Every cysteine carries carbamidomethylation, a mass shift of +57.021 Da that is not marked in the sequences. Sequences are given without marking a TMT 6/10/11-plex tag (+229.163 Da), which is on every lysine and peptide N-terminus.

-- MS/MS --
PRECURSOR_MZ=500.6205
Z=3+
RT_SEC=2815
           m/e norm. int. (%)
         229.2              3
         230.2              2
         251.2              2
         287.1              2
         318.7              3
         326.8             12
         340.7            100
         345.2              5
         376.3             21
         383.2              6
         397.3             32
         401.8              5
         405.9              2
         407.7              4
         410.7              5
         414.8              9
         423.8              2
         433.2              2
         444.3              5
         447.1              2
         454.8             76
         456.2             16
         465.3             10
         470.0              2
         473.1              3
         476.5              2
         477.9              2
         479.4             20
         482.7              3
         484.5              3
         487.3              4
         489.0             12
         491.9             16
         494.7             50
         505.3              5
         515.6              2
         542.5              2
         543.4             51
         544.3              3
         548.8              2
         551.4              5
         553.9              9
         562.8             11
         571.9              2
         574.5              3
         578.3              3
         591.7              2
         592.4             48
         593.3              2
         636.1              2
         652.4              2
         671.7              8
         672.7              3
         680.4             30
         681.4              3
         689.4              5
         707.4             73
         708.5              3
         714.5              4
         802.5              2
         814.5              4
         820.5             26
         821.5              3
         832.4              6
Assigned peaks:
- 340.7: b4²⁺
- 345.2: b1
- 376.3: y1
- 397.3: b5²⁺
- 410.7: y5²⁺
- 444.3: b2
- 454.8: b6²⁺
- 479.4: y6²⁺
- 487.3: y2-H2O
- 494.7: parent-H2O³⁺
- 505.3: y2
- 543.4: b3
- 544.3: b3+i
- 553.9: b8-H2O²⁺
- 562.8: b8²⁺
- 574.5: y3-H2O
- 578.3: y8²⁺
- 592.4: y3
- 593.3: y3+i
- 680.4: b4
- 681.4: b4+i
- 689.4: y4-H2O
- 707.4: y4
- 708.5: y4+i
- 802.5: y5-H2O
- 820.5: y5
- 821.5: y5+i
Call: DVVHLDSEK
Probability correct: 0.99
Modified residues: only the fixed ones; Formula: C60[13C]8H112N14[15N]2O21; Precursor error: -0.0 ppm; From protein: Protein disulfide-isomerase A5 (PDIA5, Q14554); Organism: Homo sapiens; Precursor neutral mass: 1498.840 Da; Order taken from the database: none

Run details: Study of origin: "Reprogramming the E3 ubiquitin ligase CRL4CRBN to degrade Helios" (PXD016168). organism=Homo sapiens. Conditions of this sample: run type: fraction series; strain: Jurkat; material: cells; health: T-cell acute lymphoblastic leukemia cell line; time: 4 hours; tmt channels: vehicle (DMSO) x3, ALV1 1 µM, ALV2 1 µM; fraction: 13. Proteins were digested with trypsin. Which instrument and fragmentation? Orbitrap Fusion Lumos and CID. Fragment masses are of low resolution, good to about 0.5 m/z.